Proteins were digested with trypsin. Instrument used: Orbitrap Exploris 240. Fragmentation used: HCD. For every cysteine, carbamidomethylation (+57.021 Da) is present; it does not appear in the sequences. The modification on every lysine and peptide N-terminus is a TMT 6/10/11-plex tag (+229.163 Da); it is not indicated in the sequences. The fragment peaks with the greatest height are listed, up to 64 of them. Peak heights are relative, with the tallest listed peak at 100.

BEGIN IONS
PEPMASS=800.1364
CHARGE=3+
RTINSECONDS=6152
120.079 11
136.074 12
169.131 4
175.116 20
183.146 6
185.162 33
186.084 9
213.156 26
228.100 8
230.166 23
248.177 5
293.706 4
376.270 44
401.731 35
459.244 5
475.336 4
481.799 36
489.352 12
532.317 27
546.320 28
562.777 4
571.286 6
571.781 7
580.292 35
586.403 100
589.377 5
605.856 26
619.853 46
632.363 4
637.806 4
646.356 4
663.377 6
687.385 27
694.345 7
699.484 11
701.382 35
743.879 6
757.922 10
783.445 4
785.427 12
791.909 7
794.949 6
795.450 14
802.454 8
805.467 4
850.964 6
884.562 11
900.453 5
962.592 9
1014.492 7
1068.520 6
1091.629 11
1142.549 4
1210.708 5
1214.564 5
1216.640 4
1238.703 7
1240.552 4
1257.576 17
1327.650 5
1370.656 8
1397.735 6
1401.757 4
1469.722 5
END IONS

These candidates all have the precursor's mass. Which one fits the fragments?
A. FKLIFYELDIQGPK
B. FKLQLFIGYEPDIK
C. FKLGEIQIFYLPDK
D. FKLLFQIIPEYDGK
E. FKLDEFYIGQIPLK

E

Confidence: 99%
Fragment ions: 120.079 [imm(F)]; 136.074 [imm(Y)]; 186.084 [GQ internal]; 230.166 [intact tag]; 293.706 [y3^2+]; 376.270 [y1]; 481.799 [b4^2+]; 489.352 [y2]; 546.320 [b5^2+]; 586.403 [y3]; 619.853 [b6^2+]; 699.484 [y4]; 701.382 [b7^2+]; 757.922 [b8^2+]; 884.562 [y6]; 962.592 [b4]; 1091.629 [b5]; 1210.708 [a6]; 1238.703 [b6]; 1401.757 [b7]